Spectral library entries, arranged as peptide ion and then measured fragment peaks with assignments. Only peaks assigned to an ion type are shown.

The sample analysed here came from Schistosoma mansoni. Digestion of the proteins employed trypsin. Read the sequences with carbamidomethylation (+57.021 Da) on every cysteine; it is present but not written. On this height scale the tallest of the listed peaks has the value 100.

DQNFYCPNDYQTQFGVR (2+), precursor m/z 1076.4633
175.119: 11 [y1]; 226.083: 3 [b2-H2O]; 234.124: 6 [int(NF-CO)];
244.093: 24 [b2]; 262.120: 3 [int(NF)]; 331.208: 5 [y3];
341.109: 5 [b3-NH3]; 358.136: 23 [b3]; 425.182: 3 [int(NFY)];
477.212: 8 [a4]; 478.276: 3 [y4]; 505.204: 15 [b4];
707.387: 5 [y6]; 835.441: 4 [y7]; 998.507: 26 [y8];
1324.628: 100 [y11]; 1484.658: 29 [y12]; 1647.718: 26 [y13]
Estimated probability: 99%